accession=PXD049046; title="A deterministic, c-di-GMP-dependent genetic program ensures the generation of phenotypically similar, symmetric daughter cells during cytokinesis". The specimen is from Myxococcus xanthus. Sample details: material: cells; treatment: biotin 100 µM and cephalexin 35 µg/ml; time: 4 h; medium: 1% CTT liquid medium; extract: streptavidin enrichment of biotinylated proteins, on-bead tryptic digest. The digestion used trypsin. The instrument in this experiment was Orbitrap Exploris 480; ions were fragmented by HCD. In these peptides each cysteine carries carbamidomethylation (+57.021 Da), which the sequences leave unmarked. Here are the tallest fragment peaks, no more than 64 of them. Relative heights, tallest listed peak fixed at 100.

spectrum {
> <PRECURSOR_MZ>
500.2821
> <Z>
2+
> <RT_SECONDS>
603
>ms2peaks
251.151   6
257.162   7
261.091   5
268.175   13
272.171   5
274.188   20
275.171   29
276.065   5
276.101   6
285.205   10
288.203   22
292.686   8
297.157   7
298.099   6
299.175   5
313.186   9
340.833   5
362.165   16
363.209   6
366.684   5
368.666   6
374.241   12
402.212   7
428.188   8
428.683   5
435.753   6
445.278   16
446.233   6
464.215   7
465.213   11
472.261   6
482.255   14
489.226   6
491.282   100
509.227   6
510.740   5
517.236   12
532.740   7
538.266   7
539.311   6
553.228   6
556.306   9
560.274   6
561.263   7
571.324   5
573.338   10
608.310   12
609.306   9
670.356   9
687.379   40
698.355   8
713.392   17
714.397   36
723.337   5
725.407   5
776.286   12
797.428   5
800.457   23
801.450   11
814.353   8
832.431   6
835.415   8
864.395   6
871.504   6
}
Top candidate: QAINQAVGAK
Chance of being right: 99%
PTMs: none
Calculated mass: 998.5509 Da
Precursor error: -1.2 ppm
Intensity explained: 42%
Backbone bonds with an ion: 7 of 9
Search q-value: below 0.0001
Protein match: Aspartate--tRNA(Asp/Asn) ligase (aspS, A0A7Y4MUL5)
Location: 389-398
Taxon: Myxococcus xanthus
Precursor neutral mass: 998.550 Da
Peak annotations:
ion	m/z
y3	275.171
y4	374.241
y5	445.278
y6	573.338
y7	687.379
y8	800.457
y9	871.504
b3	313.186
b7	725.407
y3-H2O	257.162
y6-NH3	556.306
y7-NH3	670.356
b5-NH3	538.266
b6-H2O	608.310
b6-NH3	609.306
prec-H2O^2+	491.282